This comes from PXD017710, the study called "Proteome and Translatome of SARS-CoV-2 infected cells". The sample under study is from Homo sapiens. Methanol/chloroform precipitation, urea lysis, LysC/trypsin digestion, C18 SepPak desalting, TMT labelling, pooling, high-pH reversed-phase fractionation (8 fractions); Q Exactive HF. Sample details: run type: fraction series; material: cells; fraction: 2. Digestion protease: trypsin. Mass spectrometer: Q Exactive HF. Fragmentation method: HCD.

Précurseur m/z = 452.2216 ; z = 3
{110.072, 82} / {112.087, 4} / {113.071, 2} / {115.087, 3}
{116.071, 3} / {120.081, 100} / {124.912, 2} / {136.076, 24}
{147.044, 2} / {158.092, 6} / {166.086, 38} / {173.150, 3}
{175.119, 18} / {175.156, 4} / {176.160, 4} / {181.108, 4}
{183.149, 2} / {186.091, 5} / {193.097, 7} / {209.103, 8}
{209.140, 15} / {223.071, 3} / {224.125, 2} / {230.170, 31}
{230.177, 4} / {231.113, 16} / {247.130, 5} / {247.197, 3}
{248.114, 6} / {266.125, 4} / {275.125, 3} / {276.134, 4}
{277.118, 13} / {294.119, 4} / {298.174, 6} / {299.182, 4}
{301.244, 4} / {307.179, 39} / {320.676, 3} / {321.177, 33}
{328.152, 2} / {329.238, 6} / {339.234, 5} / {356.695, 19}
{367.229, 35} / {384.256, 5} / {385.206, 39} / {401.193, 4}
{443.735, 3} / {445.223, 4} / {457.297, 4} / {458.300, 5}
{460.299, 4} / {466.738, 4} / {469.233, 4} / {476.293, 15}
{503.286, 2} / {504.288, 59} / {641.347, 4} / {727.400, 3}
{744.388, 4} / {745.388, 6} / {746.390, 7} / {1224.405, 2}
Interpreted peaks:
y1+ +F	166.09
b1+ +[+229.1629]-H	367.23
b2+ +H	504.29
b3+ +H	641.35
b3++	321.18
b4++ +A	356.70
b5++ +G	385.21
b6++ +Y	466.74
y2-H2O+	276.13
y2-NH3+	277.12
a1+	339.23
a2+	476.29
int(HA-CO)	181.11
int(HA)	209.10
int(HH-CO)	247.13
int(HAG)	266.13
int(HH)	275.13
imm(H)	110.07
imm(F)	120.08
imm(Y)	136.08
cleaved tag	230.17
Rank 1: [+229.1629]-HHHAGYEQF
Certainty: confident
Close rivals: nothing close
Modified residues: a TMT 6/10/11-plex tag on the N-terminus; Chemical formula: C59[13C]4H84N17[15N]O16; Precursor error: +0.9 ppm; Cleavages seen: 7 of 8; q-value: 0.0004; Source protein: Lysosome-associated membrane glycoprotein 2 (LAMP2, P13473); Position in protein: 402-410; Order not fixed by the main ion series: E7-Q8